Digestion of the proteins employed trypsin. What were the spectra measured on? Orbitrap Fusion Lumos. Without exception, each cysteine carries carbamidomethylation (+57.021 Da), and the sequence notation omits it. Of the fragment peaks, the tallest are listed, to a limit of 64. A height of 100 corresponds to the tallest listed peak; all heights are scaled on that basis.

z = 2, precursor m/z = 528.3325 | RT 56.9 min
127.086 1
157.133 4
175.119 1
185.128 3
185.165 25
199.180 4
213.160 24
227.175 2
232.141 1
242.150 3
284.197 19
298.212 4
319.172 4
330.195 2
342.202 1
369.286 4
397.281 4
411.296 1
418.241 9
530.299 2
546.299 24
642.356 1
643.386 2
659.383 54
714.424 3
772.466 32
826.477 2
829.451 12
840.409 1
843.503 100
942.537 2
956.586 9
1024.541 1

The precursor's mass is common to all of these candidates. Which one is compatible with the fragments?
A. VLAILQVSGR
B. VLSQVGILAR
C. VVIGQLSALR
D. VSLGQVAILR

Choice A (VLAILQVSGR). Per candidate, the matched b and y ions number 13 for A, 4 for B, 2 for C and 2 for D.

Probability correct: 99%
Peak assignments: int. LA-CO (157.133), y1 (175.119), int. LA (185.128), a2 (185.165), int. IL-CO (199.180), b2 (213.160), int. IL (227.175), y2 (232.141), int. LQ (242.150), b3 (284.197), int. LAI (298.212), y3 (319.172), y6(2+) (330.195), a4 (369.286), b4 (397.281), int. LAIL (411.296), y4 (418.241), y5 (546.299), y6-NH3 (642.356), y6 (659.383), y7 (772.466), y8-NH3 (826.477), y8 (843.503), y9 (956.586)